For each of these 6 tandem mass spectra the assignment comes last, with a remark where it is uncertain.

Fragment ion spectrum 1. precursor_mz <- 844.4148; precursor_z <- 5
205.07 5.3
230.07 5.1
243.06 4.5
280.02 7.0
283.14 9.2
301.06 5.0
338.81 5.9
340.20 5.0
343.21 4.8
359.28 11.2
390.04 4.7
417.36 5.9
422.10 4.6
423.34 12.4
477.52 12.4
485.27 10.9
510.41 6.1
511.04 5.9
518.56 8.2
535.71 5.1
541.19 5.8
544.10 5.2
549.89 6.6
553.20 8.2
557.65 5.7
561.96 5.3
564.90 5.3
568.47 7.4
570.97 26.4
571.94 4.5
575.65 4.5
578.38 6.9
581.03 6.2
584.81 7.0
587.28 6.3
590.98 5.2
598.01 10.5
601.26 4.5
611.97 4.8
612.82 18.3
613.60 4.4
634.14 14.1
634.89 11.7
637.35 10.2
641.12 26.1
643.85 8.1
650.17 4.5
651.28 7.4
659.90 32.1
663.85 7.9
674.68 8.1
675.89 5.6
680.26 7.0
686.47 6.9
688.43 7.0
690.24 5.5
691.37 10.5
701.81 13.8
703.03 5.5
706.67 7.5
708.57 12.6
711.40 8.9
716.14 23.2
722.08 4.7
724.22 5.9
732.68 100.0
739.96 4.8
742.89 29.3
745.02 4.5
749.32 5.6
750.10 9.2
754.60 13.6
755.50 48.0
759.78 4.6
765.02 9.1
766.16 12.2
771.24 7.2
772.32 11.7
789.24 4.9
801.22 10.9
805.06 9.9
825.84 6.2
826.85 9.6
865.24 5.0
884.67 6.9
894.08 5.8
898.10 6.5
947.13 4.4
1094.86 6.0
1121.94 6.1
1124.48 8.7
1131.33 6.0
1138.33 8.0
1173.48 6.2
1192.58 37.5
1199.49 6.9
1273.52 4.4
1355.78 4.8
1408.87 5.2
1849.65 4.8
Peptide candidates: unidentified
Measured neutral mass: 4217.038 Da

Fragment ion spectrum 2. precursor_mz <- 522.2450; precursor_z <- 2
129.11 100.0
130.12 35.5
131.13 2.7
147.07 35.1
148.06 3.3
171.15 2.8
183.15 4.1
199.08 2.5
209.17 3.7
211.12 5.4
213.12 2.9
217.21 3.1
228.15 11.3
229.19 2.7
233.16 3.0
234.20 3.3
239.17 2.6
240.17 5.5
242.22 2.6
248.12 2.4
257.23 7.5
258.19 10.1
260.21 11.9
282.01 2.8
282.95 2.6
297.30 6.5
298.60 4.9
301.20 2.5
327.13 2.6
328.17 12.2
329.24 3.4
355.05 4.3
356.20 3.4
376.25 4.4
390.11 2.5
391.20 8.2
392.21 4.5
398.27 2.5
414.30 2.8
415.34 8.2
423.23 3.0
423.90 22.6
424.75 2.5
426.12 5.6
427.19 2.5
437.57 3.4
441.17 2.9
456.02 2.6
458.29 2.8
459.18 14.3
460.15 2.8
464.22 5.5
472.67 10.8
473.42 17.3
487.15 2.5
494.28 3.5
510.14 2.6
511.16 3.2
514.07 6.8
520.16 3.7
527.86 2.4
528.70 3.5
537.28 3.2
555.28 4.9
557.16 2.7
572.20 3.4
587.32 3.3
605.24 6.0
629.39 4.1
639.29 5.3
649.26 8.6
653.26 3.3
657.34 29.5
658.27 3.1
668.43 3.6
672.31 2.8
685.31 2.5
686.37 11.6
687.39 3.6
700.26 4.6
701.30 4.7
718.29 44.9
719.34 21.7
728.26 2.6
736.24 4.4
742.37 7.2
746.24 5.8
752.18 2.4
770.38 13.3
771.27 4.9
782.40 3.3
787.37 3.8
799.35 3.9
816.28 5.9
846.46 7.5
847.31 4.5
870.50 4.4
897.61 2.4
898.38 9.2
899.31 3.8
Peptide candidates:
- VKS[Phospho]EEMIK 99%
Modifications: phosphorylation on S3
Molecular formula: C41H75N10O17PS
Bonds covered: 7 of 7
Measured neutral mass: 1042.475 Da
Stretches of unproven order: none
Fragment ions: y1-H2O = 129.11, y6-H3PO4 = 718.29, y1 = 147.07, y7-H3PO4^2+ = 423.90, y6-H3PO4 iso1 = 719.34, precursor-H3PO4^2+ = 473.42, y2 = 260.21, b6-H3PO4 = 686.37, b2 = 228.15, y7^2+ = 472.67, y5 = 649.26, y3 = 391.20, y7-H3PO4 = 846.46, b3-H3PO4 = 297.30, y6 = 816.28, b4-H3PO4 = 426.12, b2-NH3 = 211.12, b5-H3PO4 = 555.28, y7-H3PO4 iso1 = 847.31, b7-H3PO4 = 799.35, y4 = 520.16, b6-H3PO4 iso1 = 687.39, b5 = 653.26

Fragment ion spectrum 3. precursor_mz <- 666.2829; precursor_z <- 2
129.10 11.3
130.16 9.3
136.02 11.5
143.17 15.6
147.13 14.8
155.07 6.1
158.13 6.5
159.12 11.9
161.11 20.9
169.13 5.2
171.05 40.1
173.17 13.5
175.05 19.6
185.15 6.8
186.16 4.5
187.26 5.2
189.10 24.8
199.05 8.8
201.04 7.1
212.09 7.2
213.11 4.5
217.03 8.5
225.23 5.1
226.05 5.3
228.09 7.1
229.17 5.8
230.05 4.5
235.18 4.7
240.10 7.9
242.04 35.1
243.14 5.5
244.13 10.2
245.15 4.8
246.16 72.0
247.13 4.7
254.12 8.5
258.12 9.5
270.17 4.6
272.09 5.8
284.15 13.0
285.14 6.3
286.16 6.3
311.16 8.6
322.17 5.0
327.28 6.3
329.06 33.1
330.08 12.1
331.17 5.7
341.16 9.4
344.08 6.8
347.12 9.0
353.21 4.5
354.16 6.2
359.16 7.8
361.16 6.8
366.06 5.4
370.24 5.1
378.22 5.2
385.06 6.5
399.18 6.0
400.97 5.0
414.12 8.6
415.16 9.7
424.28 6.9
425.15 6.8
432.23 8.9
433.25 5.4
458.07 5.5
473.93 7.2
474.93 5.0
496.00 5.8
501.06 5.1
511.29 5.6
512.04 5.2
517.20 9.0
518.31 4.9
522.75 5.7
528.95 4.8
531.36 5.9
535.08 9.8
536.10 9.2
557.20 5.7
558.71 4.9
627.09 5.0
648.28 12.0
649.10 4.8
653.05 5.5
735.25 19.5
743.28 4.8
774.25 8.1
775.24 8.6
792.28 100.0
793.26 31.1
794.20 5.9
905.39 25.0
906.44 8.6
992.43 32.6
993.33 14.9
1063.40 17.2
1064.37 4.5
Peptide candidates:
- TS[Phospho]ASIGSLCADAR 40%
- TSAS[Phospho]IGSLCADAR 30%
- T[Phospho]SASIGSLCADAR 20%
Same sequence; the site is what is uncertain.
Measured neutral mass: 1330.551 Da
Fragment ions (first sequence): y8 = 792.28, y2 = 246.16, b2-H3PO4 = 171.05, b3-H3PO4 = 242.04, b4-H3PO4 = 329.06, y10 = 992.43, y8 iso1 = 793.26, y9 = 905.39, y1 = 175.05, y7 = 735.25, y11 = 1063.40, y10 iso1 = 993.33, y6 = 648.28, y5 = 535.08, y4-NH3 = 415.16, y5-H2O = 517.20, y4 = 432.23, y9 iso1 = 906.44, y8-NH3 = 775.24, y4-H2O = 414.12, y2-H2O = 228.09, y3-NH3 = 344.08, y3 = 361.16, y6 iso1 = 649.10, y11 iso1 = 1064.37

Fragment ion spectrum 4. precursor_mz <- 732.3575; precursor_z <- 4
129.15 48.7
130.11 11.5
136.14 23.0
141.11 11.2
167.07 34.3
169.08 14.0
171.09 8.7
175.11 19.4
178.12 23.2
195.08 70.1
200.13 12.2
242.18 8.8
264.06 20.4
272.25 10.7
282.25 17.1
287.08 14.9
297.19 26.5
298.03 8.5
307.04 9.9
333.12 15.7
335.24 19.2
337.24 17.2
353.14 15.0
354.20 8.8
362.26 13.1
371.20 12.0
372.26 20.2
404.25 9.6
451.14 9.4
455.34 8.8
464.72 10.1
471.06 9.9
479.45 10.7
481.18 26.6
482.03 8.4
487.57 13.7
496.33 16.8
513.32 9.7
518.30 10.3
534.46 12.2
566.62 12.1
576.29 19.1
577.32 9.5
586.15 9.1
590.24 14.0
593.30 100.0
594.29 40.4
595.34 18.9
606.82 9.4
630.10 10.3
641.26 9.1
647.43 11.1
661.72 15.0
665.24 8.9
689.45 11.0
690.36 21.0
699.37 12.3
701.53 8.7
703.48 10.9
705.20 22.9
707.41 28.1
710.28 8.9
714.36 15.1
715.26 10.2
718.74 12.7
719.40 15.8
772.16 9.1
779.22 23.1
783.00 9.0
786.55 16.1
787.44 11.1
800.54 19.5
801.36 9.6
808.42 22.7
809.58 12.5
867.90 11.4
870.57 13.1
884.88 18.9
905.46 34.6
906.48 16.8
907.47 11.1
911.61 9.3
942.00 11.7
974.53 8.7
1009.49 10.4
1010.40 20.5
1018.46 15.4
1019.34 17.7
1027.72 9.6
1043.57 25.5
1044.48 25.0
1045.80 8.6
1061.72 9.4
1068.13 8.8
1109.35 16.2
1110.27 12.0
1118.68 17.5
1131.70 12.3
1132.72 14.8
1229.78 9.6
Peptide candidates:
- GHSAQIAKPVRPGHYPASS[Phospho]PTNPYGTR 85%
- GHSAQIAKPVRPGHYPAS[Phospho]SPTNPYGTR 15%
Same sequence; the site is what is uncertain.
Modifications: phosphorylation on S19
Molecular formula: C125H193N40O40P
Bonds covered: 12 of 26
Measured neutral mass: 2925.401 Da
Stretches of unproven order: G1-H2, S3-A4, I6-A7, K8-Y15, P16-S19, G25-T26
Fragment ions (first sequence): y5 = 593.30, b2 = 195.08, y8 = 905.46, a2 = 167.07, y6 = 707.41, b5 = 481.18, imm. Y = 136.14, y7 = 808.42, y6-NH3 = 690.36, b3-H2O = 264.06, b15^2+ = 800.54, y1 = 175.11, b6-H2O or y5-NH3 = 576.29, y8 iso1 = 906.48, y4 = 496.33, y3 = 333.12, b4 = 353.14, y7 iso1 = 809.58, y20^2+ = 1131.70, b21-H3PO4^2+ = 1061.72, b7 = 665.24, y9-H3PO4 = 974.53, b5 iso1 = 482.03

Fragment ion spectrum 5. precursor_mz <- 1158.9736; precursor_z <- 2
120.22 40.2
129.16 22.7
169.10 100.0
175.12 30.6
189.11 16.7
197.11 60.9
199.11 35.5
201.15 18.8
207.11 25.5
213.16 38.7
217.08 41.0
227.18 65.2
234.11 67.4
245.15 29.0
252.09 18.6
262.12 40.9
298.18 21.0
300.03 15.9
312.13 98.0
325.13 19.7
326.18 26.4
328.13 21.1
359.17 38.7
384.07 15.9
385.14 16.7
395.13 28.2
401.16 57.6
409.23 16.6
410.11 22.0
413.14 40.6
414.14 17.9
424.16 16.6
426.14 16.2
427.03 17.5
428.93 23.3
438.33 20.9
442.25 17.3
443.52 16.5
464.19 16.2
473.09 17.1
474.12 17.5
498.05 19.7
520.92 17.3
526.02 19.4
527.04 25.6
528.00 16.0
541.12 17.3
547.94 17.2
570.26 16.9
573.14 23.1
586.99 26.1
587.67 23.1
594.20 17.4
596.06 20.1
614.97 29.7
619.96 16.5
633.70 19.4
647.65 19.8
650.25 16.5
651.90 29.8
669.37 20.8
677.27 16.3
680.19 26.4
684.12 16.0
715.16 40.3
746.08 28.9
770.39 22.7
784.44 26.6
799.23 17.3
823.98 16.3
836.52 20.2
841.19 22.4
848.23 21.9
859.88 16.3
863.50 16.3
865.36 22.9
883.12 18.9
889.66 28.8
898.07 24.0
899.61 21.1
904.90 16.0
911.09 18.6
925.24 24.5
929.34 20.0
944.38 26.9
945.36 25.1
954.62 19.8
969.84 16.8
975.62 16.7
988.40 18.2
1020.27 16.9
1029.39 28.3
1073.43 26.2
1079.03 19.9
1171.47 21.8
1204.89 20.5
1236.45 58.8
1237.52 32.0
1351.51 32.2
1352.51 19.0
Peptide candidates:
- NFPVDT[Phospho]PDDYETQQWPER 99%
Modifications: phosphorylation on T6
Molecular formula: C99H138N25O38P
Bonds covered: 10 of 17
Measured neutral mass: 2315.933 Da
Stretches of unproven order: N1-F2, V4-D5, T6-D8, T12-Q13, Q14-W15, P16-E17
Fragment ions: a2 = 234.11, y9 = 1236.45, y3 = 401.16, b2 = 262.12, y5 = 715.16, imm. F = 120.22, b3 = 359.17, y10 = 1351.51, y9 iso1 = 1237.52, y1 = 175.12, y7 = 944.38, y8 = 1073.43, b5 = 573.14, y10 iso1 = 1352.51, y4-NH3 = 570.26

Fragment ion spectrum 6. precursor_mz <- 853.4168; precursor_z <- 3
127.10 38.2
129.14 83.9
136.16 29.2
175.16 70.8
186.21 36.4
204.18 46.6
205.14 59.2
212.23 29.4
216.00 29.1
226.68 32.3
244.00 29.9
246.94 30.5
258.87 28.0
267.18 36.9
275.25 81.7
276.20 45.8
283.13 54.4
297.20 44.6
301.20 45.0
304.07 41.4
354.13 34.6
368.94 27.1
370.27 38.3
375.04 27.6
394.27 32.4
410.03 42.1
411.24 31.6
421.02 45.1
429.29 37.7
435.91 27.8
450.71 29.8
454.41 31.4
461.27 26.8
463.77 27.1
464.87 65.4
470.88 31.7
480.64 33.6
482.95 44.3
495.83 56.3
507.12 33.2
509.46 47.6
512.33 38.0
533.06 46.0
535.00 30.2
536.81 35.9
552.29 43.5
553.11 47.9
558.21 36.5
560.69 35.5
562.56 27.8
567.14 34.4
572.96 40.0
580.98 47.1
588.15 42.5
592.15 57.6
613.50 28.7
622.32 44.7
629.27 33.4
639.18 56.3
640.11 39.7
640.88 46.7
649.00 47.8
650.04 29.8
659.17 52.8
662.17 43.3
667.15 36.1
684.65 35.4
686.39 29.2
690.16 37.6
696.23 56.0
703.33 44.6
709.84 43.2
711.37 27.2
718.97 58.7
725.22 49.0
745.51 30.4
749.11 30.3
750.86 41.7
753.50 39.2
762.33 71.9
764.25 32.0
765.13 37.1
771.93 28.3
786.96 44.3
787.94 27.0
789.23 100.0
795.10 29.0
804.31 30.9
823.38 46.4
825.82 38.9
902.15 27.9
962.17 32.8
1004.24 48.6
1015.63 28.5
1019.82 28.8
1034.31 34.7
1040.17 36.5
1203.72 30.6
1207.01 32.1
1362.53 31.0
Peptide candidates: unknown
Measured neutral mass: 2557.229 Da

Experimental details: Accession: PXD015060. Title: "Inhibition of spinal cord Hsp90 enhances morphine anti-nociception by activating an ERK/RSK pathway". Source species: Mus musculus. What were the spectra measured on? Orbitrap Fusion Lumos. MS2 resolution: low (0.5 m/z tolerance).